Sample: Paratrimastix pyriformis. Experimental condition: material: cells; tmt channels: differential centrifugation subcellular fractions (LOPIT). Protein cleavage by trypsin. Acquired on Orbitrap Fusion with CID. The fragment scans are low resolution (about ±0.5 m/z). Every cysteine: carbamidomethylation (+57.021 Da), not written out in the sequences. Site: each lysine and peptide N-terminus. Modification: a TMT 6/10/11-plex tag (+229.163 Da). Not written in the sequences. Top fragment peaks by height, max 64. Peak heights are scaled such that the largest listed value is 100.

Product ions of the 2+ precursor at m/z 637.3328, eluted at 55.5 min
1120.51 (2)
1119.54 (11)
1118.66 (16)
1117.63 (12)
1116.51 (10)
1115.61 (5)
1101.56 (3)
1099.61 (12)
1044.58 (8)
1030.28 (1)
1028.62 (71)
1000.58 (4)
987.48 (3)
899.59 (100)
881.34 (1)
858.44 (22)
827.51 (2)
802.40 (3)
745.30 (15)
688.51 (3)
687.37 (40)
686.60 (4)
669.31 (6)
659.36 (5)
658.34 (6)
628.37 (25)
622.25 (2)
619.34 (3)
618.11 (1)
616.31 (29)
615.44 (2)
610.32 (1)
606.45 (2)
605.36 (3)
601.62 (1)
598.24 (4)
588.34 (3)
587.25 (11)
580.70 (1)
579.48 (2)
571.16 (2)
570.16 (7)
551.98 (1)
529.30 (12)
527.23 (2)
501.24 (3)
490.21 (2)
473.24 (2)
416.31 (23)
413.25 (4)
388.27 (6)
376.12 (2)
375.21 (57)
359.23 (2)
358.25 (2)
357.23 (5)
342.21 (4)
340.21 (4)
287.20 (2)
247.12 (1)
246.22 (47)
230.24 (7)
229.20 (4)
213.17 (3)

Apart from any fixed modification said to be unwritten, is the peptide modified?
No, there is none to report.

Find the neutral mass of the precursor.
Multiplying (m/z − 1.00728) by 2 gives a neutral mass of 1272.651 Da.

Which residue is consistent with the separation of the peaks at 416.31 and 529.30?
They sit 112.99 apart, and that matches leucine or isoleucine (L/I) (residue mass 113.08).

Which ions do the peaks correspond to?
246.22 is y2 | 375.21 is y3 | 490.21 is y4 | 587.25 is y5 | 658.34 is y6 | 745.30 is y7 | 858.44 is y8 | 987.48 is y9 | 287.20 is b1 | 416.31 is b2 | 529.30 is b3 | 616.31 is b4 | 687.37 is b5 | 899.59 is b7 | 1028.62 is b8 | 1099.61 is b9 | 229.20 is y2-NH3 | 357.23 is y3-H2O | 473.24 is y4-NH3 | 570.16 is y5-NH3 | 669.31 is b5-H2O | 388.27 is a2 | 501.24 is a3 | 1000.58 is a8 | 628.37 is parent-H2O^2+ | 376.12 is y3 M+1 | 571.16 is y5-NH3 M+1 | 688.51 is b5 M+1

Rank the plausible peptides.
* GELSAPDEAR | 99%

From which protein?
Uncharacterized protein (PAPYR_13533, A0ABQ8U068), residues 20 to 29.

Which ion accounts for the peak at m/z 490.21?
The identity of the m/z 490.21 peak is y4: the last 4 residues (DEAR), charge 1+.